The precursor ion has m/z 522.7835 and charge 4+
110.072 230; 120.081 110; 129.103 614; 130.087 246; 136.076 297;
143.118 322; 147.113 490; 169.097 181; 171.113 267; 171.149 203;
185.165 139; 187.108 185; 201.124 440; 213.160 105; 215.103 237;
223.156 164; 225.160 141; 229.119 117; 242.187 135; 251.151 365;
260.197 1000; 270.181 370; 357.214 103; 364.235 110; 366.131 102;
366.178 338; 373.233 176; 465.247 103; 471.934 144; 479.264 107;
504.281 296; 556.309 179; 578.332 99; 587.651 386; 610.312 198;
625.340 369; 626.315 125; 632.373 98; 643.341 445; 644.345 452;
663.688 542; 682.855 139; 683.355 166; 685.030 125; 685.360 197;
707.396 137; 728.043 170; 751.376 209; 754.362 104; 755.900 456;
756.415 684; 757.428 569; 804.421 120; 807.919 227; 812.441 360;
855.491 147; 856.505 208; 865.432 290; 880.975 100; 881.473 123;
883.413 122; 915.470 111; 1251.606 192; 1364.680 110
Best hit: VDLHLPRFKVEESYDLK
Est. probability: 0.99
Lower-ranked matches: none in contention
Mods: none
Chemical formula: C96H150N24O28
Error: -0.1 ppm
Share of listed intensity explained: 48%
Protein match: Serpin B3 (SERPINB3, P29508)
Organism: Homo sapiens
Peaks accounted for: 110.072 -> Imm-H, 120.081 -> Imm-F, 129.103 -> y1-H2O, 130.087 -> y1-NH3, 136.076 -> Imm-Y, 147.113 -> y1, 187.108 -> a2, 215.103 -> b2, 242.187 -> y2-H2O, 260.197 -> y2, 357.214 -> y3-H2O, 364.235 -> internal LHL, 366.131 -> internal SYD, 366.178 -> internal DLH, 465.247 -> b4, 479.264 -> internal DLHL, 504.281 -> internal FKVE, 578.332 -> b5, 587.651 -> y14(3+), 610.312 -> b15(3+), 625.340 -> y15(3+), 663.688 -> y16(3+), 754.362 -> y6, 755.900 -> y12(2+), 812.441 -> y13(2+), 880.975 -> y14(2+), 881.473 -> y14(2+) M+1, 883.413 -> y7

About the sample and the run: Sample: Homo sapiens. The protease here was trypsin. Fragmentation = HCD.